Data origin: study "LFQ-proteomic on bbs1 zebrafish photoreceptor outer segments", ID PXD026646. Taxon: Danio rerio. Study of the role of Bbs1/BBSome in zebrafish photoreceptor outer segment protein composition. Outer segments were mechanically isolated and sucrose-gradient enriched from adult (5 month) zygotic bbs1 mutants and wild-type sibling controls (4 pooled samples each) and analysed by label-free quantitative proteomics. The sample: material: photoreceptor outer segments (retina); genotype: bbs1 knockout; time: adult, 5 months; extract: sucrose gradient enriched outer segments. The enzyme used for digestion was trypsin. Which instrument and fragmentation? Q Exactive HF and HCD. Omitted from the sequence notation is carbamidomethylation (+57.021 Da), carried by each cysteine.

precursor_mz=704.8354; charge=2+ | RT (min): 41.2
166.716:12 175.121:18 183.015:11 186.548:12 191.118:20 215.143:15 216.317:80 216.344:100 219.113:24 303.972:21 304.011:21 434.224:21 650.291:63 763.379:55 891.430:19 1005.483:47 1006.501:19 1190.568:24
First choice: FAGGANQISEGMAR (confidence 99%)
PTMs: none | Chemical formula: C58H93N19O20S | Intensity explained: 50% | Backbone bonds with an ion: 7 of 13 | From protein: Amine oxidase [flavin-containing] (mao, Q6NSN2) | Organism: Danio rerio | Neutral mass: 1407.656 Da | Residues whose order the peaks leave open: F1-A2, G3-A5, S9-E10, G11-A13
Fragment assignments:
175.121  y1
191.118  a2
219.113  b2
434.224  y4
650.291  y6
763.379  y7
891.430  y8
1005.483  y9
1190.568  y12